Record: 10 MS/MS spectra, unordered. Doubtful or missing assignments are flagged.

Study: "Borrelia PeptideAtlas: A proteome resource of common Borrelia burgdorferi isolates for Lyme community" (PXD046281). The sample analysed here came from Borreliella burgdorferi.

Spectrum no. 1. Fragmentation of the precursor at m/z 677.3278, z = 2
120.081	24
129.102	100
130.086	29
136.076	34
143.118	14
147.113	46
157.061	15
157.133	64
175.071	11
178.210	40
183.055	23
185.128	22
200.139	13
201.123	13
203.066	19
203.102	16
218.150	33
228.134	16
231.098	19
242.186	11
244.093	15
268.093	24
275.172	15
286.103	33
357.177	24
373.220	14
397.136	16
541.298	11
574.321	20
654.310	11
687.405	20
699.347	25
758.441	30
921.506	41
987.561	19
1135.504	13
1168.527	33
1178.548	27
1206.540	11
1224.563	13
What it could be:
#1 N[Deamidated]STEYAIENLKA (confidence 0.99)
Calculated monoisotopic mass: 1352.6460 Da
Peak assignments: 921.51 y8+; 136.08 Y immonium; 218.15 y2+; 286.10 b3-H2O+; 758.44 y7+; 357.18 internal-IEN; 687.41 y6+; 574.32 y5+; 203.07 b2+; 201.12 y2-NH3+; 200.14 y2-H2O+; 175.07 a2+

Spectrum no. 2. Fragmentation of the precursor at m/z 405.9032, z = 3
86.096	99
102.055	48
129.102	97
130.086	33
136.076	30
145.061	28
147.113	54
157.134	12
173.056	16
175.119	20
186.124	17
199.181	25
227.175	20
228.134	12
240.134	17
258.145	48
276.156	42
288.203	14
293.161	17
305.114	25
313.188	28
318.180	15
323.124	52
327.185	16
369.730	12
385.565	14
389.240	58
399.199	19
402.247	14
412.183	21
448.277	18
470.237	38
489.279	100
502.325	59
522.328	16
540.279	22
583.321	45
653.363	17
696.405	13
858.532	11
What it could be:
#1 [Acetyl]-EGKDKIILEK as its M+1 isotope (confidence 0.90)
Calculated monoisotopic mass: 1213.6918 Da
Peak assignments: 86.10 L/I immonium; 129.10 y1-H2O+; 502.33 y4+; 389.24 y3+; 147.11 y1+; 102.06 E immonium; 258.15 y2-H2O+; 276.16 y2+; 130.09 y1-NH3+; 522.33 y9++; 858.53 y7+

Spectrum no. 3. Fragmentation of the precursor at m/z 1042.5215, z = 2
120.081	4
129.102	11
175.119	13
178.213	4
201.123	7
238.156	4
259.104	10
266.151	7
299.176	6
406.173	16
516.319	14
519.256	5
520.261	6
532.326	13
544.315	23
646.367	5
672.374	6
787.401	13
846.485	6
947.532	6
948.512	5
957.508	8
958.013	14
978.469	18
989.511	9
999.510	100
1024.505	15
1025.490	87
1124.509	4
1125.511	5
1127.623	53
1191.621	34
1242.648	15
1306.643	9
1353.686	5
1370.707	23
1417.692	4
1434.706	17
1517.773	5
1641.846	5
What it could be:
#1 [Acetyl]-ISM[Oxidation]IFQDPM[Oxidation]TSLNPFLR (confidence 0.90)
Calculated monoisotopic mass: 2083.0118 Da
Peak assignments: 1127.62 y10-CH4SO+; 1191.62 y10+; 1370.71 y12-CH4SO+; 1434.71 y12+; 1242.65 y11-CH4SO+; 175.12 y1+; 532.33 y4+; 1306.64 y11+; 947.53 y8+; 846.49 y7+; 646.37 y5+; 1517.77 y13-CH4SO+; 1417.69 y12-NH3+; 120.08 F immonium

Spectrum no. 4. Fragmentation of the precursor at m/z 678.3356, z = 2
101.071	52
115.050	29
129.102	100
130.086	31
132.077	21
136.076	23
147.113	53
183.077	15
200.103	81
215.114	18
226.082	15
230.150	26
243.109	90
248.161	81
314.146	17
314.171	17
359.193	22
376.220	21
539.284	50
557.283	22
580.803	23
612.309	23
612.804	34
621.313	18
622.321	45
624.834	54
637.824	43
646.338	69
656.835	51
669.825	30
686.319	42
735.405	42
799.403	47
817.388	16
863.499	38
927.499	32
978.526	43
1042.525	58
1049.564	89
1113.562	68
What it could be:
#1 [Acetyl]-AQADKLM[Oxidation]YQTK as its M+1 isotope (confidence 0.70)
#2 [Acetyl]-AQ[Deamidated]ADKLM[Oxidation]YQTK (confidence 0.25)
Peak assignments (top candidate): 129.10 y1-H2O+; 1049.56 y9-CH4SO+; 248.16 y2+; 1113.56 y9+; 1042.53 y8+; 147.11 y1+; 101.07 Q immonium; 539.28 y4+; 799.40 y6+; 622.32 y5-CH4SO+; 978.53 y8-CH4SO+; 686.32 y5+; 735.41 y6-CH4SO+; 863.50 y7-CH4SO+; 612.80 y10-NH3++; 927.50 y7+; 130.09 y1-NH3+; 230.15 y2-H2O+; 612.31 y10-H2O++; 136.08 Y immonium; 359.19 y3-NH3+; 557.28 y9++; 376.22 y3+; 621.31 y10++

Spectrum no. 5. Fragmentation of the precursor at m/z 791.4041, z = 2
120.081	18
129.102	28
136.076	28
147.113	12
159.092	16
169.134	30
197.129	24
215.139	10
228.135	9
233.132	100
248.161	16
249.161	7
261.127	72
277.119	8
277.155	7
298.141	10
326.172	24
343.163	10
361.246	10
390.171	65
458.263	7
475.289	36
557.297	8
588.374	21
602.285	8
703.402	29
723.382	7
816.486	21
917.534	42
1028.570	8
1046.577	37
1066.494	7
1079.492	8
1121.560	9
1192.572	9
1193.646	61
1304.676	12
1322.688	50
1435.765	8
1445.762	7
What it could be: no confident match

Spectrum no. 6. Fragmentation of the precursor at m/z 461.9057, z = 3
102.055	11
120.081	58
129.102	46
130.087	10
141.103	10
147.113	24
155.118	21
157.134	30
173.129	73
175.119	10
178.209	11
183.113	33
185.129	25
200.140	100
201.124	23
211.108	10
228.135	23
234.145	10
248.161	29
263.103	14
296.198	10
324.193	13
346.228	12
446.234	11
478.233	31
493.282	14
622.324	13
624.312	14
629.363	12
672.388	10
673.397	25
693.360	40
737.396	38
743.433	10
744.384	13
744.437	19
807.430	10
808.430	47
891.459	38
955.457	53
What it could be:
#1 NLSLFDAEM[Oxidation]AKK as its M+1 isotope (confidence 0.99)
Calculated monoisotopic mass: 1381.6912 Da
Peak assignments: 200.14 a2+; 120.08 F immonium; 955.46 y8+; 129.10 y1-H2O+; 693.36 y6+; 891.46 y8-CH4SO+; 478.23 y8++; 147.11 y1+; 228.14 b2+; 493.28 y4+; 622.32 y5+; 744.38 y7-CH4SO+; 629.36 y6-CH4SO+; 446.23 y8-CH4SO++; 102.06 E immonium; 211.11 b2-NH3+; 130.09 y1-NH3+

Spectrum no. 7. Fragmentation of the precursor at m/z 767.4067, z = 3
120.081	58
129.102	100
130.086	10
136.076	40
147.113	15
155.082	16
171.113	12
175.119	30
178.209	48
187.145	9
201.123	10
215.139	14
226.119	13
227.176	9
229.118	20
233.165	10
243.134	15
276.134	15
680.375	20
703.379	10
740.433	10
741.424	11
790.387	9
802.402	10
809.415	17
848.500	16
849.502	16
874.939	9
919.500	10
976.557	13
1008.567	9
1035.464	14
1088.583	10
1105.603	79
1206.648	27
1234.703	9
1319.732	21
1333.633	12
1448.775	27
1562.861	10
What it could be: unassigned

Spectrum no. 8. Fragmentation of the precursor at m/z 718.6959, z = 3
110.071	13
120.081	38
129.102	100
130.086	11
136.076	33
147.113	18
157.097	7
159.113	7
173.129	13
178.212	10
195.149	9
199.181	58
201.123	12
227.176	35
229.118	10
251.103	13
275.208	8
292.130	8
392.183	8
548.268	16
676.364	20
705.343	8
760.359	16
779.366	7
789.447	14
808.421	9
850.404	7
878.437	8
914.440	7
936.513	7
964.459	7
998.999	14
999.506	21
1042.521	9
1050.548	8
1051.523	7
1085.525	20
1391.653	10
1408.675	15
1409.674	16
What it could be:
#1 LLLDYQNN[Deamidated]ENFIKTDNAK (confidence 0.35)
#2 LLLDYQN[Deamidated]NENFIKTDNAK (confidence 0.35)
#3 LLLDYQNNEN[Deamidated]FIKTDNAK (confidence 0.25)
Peak assignments (top candidate): 129.10 y1-H2O+; 199.18 a2+; 120.08 F immonium; 227.18 b2+; 136.08 Y immonium; 676.36 y6+; 147.11 y1+; 1409.67 y12+ isotope; 548.27 y5+; 760.36 y13-NH3++; 1408.68 y12+; 789.45 y7+; 201.12 y2-NH3+; 130.09 y1-NH3+; 229.12 internal-LD; 1391.65 y12-NH3+; 292.13 internal-YQ; 392.18 internal-LDY; 850.40 y14++; 964.46 y16++; 936.51 y8+

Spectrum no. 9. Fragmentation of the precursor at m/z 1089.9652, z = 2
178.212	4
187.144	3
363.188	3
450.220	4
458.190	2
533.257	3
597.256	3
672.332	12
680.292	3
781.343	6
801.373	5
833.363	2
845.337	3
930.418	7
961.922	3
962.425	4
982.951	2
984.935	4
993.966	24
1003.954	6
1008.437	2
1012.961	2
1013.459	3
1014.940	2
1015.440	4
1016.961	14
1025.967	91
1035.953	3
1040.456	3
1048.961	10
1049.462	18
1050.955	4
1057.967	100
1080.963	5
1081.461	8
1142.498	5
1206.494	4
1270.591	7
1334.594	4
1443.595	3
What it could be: none found

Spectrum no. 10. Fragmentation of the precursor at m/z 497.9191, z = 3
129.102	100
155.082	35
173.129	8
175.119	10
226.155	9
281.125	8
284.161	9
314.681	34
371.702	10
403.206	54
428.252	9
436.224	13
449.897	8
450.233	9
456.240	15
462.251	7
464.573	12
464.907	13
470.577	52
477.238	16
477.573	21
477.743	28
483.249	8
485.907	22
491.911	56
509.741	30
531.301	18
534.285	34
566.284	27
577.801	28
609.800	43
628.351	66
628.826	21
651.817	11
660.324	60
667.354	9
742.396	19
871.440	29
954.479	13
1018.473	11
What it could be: unknown